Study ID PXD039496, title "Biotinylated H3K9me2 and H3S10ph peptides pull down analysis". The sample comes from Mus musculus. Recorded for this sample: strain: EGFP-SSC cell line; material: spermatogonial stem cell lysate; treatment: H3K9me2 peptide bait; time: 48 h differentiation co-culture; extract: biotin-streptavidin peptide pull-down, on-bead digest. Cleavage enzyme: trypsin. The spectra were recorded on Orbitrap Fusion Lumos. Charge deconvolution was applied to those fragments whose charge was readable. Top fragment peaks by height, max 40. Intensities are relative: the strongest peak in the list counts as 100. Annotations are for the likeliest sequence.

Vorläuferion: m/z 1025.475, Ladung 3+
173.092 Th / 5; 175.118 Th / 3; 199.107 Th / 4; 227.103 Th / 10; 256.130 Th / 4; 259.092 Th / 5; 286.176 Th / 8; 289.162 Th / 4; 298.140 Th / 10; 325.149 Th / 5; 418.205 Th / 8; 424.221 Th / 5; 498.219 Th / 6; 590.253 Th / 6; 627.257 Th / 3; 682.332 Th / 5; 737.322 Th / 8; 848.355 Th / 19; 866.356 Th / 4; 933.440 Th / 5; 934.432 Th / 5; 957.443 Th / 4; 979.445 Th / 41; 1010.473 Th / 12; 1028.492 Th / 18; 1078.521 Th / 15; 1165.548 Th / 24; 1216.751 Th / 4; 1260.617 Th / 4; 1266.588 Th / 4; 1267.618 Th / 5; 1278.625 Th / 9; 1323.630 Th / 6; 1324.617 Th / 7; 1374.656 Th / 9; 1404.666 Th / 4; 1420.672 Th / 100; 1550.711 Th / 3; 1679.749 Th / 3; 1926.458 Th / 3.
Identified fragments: 175.118 y1 +R; 289.162 y2 +N; 418.205 y3 +E; 590.253 y5 +GD; 737.322 y6 +F; 866.356 y7 +T[+27.9949]; 979.445 y8 +L; 1078.521 y9 +V; 1165.548 y10 +S; 1266.588 y11 +T; 1323.630 y12 +G; 1420.672 y13 +P; 173.092 b2 +TA; 286.176 b3 +L; 957.443 b9; 1028.492 b10 +A; 848.355 y7-H2O; 682.332 b7-NH3; 1010.473 b10-H2O; 199.107 internal PE-CO; 227.103 internal PE; 256.130 internal PGT; 259.092 internal EE; 298.140 internal EAP; 498.219 internal PEAAE; 627.257 internal PEAAEE
Plausible peptides:
* TALLGNEEEAPEAAEEPGTSVLT[+27.9949]FGDENR, very likely
Mods: formylation on T23
Molecular formula: C129H200N34O53
Calculated mass: 3073.4000 Da
Explained intensity: 82%
Observed mass: 3073.403 Da